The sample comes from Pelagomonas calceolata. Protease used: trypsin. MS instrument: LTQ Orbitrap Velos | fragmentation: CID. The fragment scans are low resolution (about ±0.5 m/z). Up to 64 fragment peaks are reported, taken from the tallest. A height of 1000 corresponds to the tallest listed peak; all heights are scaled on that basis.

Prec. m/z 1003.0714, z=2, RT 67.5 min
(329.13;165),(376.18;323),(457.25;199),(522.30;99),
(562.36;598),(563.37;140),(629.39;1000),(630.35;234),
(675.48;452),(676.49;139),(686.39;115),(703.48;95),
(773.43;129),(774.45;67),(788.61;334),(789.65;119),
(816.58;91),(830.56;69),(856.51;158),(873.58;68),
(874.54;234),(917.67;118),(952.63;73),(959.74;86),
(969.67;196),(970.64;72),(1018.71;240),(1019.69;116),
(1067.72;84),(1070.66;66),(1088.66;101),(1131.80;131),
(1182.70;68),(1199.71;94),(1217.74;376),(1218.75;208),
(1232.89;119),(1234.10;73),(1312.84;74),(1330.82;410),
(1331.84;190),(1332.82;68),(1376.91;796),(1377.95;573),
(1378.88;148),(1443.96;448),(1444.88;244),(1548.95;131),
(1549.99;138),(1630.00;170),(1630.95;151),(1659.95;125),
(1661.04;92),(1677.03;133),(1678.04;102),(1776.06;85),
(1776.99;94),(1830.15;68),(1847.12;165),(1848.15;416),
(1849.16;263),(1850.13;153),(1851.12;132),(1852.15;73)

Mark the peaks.
376.18 y1, 457.25 b2, 562.36 y2, 563.37 y2 M+1, 629.39 b4, 630.35 b4 M+1, 675.48 y3, 676.49 y3 M+1, 686.39 b5, 773.43 b6, 774.45 b6 M+1, 788.61 y4, 789.65 y4 M+1, 856.51 b7-H2O, 874.54 b7, 917.67 y5, 969.67 b8-H2O, 1018.71 y6, 1019.69 y6 M+1, 1070.66 b9-H2O, 1088.66 b9, 1131.80 y7, 1199.71 b10-H2O, 1217.74 b10, 1218.75 b10 M+1, 1232.89 y8, 1312.84 b11-H2O, 1330.82 b11, 1331.84 b11 M+1, 1376.91 y10, 1377.95 y10 M+1, 1443.96 b12, 1444.88 b12 M+1, 1548.95 y12, 1549.99 y12 M+1, 1630.00 b13, 1630.95 b13 M+1, 1659.95 y13-NH3, 1661.04 y13-NH3 M+1, 1677.03 y13, 1678.04 y13 M+1

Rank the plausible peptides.
1. [TMT6plex]-VQGDGSTITEILWK[TMT6plex] - almost certain

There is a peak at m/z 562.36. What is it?
The peak at m/z 562.36 belongs to y2, i.e. the last 2 residues (WK), charge 1+.

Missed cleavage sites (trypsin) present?
Zero.

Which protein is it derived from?
Cation-transporting P-type ATPase N-terminal domain-containing protein (PECAL_6P04890, A0A8J2T1N8), residues 445 to 458.